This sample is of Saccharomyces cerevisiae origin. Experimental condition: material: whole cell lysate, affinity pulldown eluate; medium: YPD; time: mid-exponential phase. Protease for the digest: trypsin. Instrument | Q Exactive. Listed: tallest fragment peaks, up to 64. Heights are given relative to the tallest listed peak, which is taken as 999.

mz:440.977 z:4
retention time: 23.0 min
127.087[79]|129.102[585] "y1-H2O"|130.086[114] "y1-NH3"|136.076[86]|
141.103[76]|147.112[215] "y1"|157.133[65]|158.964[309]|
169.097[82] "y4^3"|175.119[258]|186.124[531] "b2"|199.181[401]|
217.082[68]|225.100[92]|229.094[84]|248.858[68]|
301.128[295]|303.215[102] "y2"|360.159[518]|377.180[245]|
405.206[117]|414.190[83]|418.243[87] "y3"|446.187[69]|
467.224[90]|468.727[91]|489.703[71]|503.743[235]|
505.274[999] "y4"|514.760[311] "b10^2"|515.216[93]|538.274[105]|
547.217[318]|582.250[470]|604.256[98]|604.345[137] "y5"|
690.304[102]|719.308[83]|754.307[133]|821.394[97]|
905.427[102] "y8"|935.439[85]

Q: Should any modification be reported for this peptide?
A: The answer is no.

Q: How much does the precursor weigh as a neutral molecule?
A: In daltons, 1759.879, from (m/z − 1.00728) × 4.

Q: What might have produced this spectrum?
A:
1. GKRPSTTQGDEVSDRK, probability 99%

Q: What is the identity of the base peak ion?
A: m/z 505.274 is labelled y4, which refers to the last 4 residues (SDRK), charge 1+.

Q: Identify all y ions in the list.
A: y1, y2, y3, y4, y5 and y8.